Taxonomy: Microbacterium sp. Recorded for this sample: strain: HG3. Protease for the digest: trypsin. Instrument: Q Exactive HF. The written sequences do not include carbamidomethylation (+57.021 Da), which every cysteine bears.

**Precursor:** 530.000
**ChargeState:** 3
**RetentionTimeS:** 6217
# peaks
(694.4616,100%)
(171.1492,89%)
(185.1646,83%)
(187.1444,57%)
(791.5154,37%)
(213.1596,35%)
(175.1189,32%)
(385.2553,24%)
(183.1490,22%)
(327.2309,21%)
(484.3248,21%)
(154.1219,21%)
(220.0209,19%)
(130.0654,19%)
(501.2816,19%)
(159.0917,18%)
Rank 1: VLTIAADLPPLVPLR (90%)
Formula: C75H130N18O19
Matched intensity: 54%
Bond coverage: 6 of 14
Ions assigned:
| m/z | ion |
|---|---|
| 175.1189 | y(1) |
| 385.2553 | y(3) |
| 484.3248 | y(4) |
| 694.4616 | y(6) |
| 791.5154 | y(7) |
| 213.1596 | b(2) |
| 185.1646 | a(2) |